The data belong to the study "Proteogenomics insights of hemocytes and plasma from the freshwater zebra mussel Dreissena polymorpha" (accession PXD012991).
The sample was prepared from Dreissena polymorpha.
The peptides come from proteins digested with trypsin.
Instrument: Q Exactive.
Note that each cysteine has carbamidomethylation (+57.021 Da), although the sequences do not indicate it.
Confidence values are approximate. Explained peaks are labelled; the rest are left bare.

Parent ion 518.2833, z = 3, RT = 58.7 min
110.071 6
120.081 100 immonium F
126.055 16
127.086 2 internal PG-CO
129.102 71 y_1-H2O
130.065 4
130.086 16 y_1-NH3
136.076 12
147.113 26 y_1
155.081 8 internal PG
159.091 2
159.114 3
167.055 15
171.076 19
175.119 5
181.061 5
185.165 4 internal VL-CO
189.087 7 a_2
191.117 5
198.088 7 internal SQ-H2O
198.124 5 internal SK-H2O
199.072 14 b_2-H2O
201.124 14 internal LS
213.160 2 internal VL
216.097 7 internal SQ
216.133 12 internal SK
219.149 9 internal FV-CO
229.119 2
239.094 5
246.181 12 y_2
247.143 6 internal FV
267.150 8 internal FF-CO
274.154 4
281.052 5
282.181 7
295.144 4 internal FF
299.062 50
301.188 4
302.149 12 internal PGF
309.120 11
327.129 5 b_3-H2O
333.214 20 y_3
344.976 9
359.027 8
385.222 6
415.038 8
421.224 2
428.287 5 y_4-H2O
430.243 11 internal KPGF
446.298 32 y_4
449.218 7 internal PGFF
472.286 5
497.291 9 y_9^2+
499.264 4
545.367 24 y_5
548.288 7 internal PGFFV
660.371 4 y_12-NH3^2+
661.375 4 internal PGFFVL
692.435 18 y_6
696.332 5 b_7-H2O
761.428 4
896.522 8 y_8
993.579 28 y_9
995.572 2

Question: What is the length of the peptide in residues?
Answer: Peptide length = 14 residues.

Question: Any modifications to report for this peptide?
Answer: No, nothing to report.

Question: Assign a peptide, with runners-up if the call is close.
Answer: ESQSKPGFFVLSVK - 0.99

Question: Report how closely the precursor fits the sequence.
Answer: That is an error of -1.0 ppm, since the calculated m/z is 518.2838.

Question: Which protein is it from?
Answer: protein-tyrosine-phosphatase (DPMN_168460, A0A9D4IZN8), residues 93 to 106.

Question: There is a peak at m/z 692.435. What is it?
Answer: m/z 692.435 corresponds to y_6, i.e. the last 6 residues (FVLSVK), charge 1+.

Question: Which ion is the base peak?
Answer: m/z 120.081 corresponds to immonium F, i.e. the immonium ion of phenylalanine.